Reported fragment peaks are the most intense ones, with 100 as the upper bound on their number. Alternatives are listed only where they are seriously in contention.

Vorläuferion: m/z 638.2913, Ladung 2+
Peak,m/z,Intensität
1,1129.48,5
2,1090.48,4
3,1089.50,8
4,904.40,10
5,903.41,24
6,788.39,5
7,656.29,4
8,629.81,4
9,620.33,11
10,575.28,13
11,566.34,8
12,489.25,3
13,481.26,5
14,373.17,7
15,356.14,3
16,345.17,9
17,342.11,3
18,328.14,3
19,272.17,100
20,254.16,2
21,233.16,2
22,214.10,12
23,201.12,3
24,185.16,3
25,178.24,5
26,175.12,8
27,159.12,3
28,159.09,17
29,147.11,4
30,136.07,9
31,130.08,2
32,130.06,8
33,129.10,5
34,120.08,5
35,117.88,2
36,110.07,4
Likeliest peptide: WWDNVSTDPR (secure)
Precursor error: +0.0 ppm | Share of listed intensity explained: 59% | Observed mass: 1274.568 Da
Peak annotations: W immonium at 159.09, y1+ at 175.12, y2-H2O+ at 254.16, y2+ at 272.17, a2+ at 345.17, b2+ at 373.17, y5+ at 575.28, y7+ at 788.39, y8+ at 903.41, y9+ at 1089.50

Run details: Protease for the digest: trypsin. Fragmentation type: HCD.